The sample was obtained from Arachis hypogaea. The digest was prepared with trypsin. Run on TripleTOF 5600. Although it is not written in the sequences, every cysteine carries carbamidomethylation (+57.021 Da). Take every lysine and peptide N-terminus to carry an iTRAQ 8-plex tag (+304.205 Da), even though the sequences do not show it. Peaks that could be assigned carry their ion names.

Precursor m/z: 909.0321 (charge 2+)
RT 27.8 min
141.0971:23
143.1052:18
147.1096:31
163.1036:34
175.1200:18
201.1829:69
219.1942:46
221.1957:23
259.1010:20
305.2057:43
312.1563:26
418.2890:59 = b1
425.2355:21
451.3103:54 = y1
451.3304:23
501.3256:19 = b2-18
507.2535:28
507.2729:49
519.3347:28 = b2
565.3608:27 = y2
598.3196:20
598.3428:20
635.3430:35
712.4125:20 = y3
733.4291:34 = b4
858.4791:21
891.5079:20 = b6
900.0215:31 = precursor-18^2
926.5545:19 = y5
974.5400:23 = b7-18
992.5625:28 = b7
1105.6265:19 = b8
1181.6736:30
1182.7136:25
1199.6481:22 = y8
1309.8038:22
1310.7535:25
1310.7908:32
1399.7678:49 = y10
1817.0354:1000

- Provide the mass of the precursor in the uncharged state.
  A neutral mass of 1816.050 Da follows from (m/z − 1.00728) × 2.

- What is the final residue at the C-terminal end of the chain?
  Residue: lysine (K).

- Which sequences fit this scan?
  ITVDSATLFNK (0.99)

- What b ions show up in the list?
  b1, b2, b4, b6, b7 and b8.